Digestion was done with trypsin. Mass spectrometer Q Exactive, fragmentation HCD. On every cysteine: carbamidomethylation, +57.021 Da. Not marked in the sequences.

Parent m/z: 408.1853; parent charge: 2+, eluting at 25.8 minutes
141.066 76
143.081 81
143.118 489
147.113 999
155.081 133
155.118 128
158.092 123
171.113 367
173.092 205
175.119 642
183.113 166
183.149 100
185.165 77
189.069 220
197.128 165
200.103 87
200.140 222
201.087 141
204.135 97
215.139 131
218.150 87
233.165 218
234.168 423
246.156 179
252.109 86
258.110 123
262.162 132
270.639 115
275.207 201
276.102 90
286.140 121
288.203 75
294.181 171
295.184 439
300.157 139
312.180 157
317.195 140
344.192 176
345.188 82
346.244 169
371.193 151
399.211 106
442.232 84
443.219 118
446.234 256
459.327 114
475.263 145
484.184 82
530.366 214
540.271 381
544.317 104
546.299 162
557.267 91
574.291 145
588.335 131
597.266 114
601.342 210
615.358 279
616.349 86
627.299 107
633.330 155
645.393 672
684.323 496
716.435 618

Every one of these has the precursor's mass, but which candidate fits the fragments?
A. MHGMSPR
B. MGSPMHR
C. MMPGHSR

B.

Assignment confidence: high
Peak annotations: 175.12 -> y1; 312.18 -> y2; 443.22 -> y3; 540.27 -> y4; 270.64 -> y4(2+); 627.30 -> y5; 684.32 -> y6; 189.07 -> b2; 276.10 -> b3; 158.09 -> y1-NH3